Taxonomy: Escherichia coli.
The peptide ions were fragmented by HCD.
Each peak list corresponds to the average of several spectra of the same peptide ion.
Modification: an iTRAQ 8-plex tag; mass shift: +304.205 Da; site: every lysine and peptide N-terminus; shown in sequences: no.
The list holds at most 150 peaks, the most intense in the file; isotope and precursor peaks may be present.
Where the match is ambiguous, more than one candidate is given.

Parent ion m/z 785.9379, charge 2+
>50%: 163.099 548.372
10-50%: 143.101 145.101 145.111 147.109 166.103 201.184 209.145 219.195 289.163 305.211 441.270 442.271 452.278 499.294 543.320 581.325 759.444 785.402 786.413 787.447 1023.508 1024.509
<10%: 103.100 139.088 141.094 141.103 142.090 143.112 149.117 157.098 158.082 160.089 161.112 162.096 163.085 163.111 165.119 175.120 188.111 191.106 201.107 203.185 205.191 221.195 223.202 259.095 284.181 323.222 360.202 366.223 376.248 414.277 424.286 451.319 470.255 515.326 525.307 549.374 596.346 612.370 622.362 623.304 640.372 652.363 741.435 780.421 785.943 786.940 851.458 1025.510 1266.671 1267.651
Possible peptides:
- FEAQAGDPK: confident, 99%
Formula: C56[13C]14H111N17[15N]2O21
Monoisotopic mass: 1569.8612 Da
Cleavages seen: 7 of 8
Fragment matches:
305.21: cleaved tag
424.29: a1+
451.32: y1+
452.28: b1+
548.37: y2+
549.37: y2+ 13C
581.33: b2+
652.36: b3+
780.42: b4+
785.94: parent++
851.46: b5+
1023.51: b7+
1024.51: b7+ 13C
1025.51: b7+ 13C2